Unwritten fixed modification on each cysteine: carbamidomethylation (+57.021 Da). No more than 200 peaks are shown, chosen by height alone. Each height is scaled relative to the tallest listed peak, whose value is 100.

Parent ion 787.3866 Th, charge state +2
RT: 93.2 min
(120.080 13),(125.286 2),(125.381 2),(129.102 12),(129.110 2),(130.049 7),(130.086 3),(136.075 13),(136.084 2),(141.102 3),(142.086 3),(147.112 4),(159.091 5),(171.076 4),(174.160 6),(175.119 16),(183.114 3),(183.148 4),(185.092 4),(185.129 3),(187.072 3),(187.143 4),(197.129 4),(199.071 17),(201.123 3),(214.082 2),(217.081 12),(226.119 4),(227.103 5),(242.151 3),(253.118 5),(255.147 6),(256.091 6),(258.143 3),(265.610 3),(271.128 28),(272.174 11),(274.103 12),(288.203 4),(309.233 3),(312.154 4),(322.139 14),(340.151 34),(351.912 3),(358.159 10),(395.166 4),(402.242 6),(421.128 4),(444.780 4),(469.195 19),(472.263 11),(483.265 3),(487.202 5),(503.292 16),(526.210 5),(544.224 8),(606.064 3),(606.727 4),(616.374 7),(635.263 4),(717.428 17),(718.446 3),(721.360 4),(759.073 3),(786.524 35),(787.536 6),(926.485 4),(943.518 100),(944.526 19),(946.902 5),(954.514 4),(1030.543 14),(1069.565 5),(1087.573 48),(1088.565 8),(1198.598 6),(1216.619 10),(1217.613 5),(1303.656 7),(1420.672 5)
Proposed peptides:
1) [+27.9949]-LESEGSPETLTNLR (0.85)
Modifications: formylation on the N-terminus
Formula: C65H108N18O27
Calculated mass: 1572.7631 Da
Precursor mass error: -2.8 ppm
Matched intensity: 65%
Cleavages seen: 12 of 13
Protein match: Very-long-chain (3R)-3-hydroxyacyl-CoA dehydratase 3 (HACD3, Q9P035)
Position in protein: 133-146
Protein's organism: Homo sapiens
Neutral mass: 1572.759 Da
Stretches of unproven order: P7-E8
Assigned peaks:
- 142.086: b1
- 175.119: y1
- 185.092: int(SP)
- 187.072: int(EG)
- 199.071: int(ES-H2O)
- 217.081: int(ES)
- 227.103: int(PE)
- 253.118: b2-H2O
- 256.091: int(SEG-H2O)
- 271.128: b2
- 274.103: int(SEG)
- 288.203: y2
- 340.151: b3-H2O
- 358.159: b3
- 402.242: y3
- 469.195: b4-H2O
- 472.263: y8++
- 487.202: b4
- 503.292: y4
- 526.210: b5-H2O
- 544.224: b5
- 616.374: y5
- 717.428: y6
- 926.485: y8-NH3
- 943.518: y8
- 944.526: y8 isotope
- 1030.543: y9
- 1069.565: y10-H2O
- 1087.573: y10
- 1198.598: y11-H2O
- 1216.619: y11
- 1217.613: y11 isotope
- 1303.656: y12

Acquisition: Species: Homo sapiens. Recorded for this sample: strain: HEK 293 Jump In T-REx; material: cells; genotype: overexpression of strep-HA-tagged SLC15A3; treatment: doxycycline induction; dose: 1 µg/mL doxycycline; time: 24 h induction; medium: high-glucose DMEM with 10% FBS; extract: StrepTactin affinity purification. Digestion: trypsin. How were the spectra acquired? On Q Exactive, using HCD.